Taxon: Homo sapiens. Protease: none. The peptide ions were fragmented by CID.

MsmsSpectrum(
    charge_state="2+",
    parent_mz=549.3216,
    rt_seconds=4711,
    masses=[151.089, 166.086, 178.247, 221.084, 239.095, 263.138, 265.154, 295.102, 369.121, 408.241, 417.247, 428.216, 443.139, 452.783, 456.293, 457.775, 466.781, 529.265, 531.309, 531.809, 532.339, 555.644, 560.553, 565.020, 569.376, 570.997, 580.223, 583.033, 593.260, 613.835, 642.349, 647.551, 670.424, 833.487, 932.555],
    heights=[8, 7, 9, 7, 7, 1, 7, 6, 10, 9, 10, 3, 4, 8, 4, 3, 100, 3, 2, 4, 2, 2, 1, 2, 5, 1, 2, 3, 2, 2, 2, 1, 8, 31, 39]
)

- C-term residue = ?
  That is phenylalanine (F).

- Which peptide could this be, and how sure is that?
  RSLVLTYVF
Estimated probability: 99%

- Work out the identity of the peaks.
  b8++ (466.78), b8 (932.56), b7 (833.49), b7++ (417.25), b7-H2O++ (408.24), b6 (670.42), y2 (265.15), y1 (166.09), b5 (569.38), b4 (456.29), b8-H2O++ (457.78), y3 (428.22), y4 (529.27), y5 (642.35), YV internal (263.14)

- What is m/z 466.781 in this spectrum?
  m/z 466.781 is b8++: the first 8 residues (RSLVLTYV), charge 2+.

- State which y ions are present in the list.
  y1, y2, y3, y4 and y5.

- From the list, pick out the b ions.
  b4, b5, b6, b7 and b8.

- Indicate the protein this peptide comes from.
  Adhesion G protein-coupled receptor E5 (ADGRE5, P48960), residues 763 to 771.